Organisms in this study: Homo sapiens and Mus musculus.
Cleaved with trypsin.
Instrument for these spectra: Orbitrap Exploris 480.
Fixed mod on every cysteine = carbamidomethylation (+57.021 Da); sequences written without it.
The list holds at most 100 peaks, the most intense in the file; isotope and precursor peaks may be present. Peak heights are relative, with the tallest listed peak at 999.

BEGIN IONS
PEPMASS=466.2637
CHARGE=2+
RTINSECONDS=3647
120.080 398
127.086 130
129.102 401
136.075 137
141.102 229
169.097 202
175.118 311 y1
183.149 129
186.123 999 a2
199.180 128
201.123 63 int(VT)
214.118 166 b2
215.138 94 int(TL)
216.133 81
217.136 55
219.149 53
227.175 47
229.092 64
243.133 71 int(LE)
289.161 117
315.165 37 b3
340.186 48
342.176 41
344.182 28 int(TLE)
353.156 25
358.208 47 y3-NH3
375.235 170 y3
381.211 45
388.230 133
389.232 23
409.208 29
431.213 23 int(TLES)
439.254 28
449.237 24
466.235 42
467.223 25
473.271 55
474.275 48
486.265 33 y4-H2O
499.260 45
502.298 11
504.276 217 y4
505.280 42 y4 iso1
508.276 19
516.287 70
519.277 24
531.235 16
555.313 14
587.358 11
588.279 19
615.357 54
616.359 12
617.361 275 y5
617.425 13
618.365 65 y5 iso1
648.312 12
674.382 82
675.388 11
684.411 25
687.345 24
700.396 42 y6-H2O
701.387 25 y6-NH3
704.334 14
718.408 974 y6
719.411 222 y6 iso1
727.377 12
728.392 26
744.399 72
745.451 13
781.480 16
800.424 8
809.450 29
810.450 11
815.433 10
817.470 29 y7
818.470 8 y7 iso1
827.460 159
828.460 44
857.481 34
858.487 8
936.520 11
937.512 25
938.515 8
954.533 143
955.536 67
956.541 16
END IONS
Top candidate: NVTLESLR (prob. 99%)
Modifications: none; Molecular formula: C39H70N12O14; Theoretical neutral mass: 930.5134 Da; Mass error: -0.6 ppm; Intensity explained: 50%; Bond coverage: 6 of 7; Order taken from the database: S6-L7
Probably co-isolated: ILSKPIEVQVGGR [z=3] - 227.175 = b2, 289.161 = y3, 388.230 = y4, 516.287 = y5, 615.357 = y6, 744.399 = y7, 781.480 = b7, 857.481 = y8, 954.533 = y9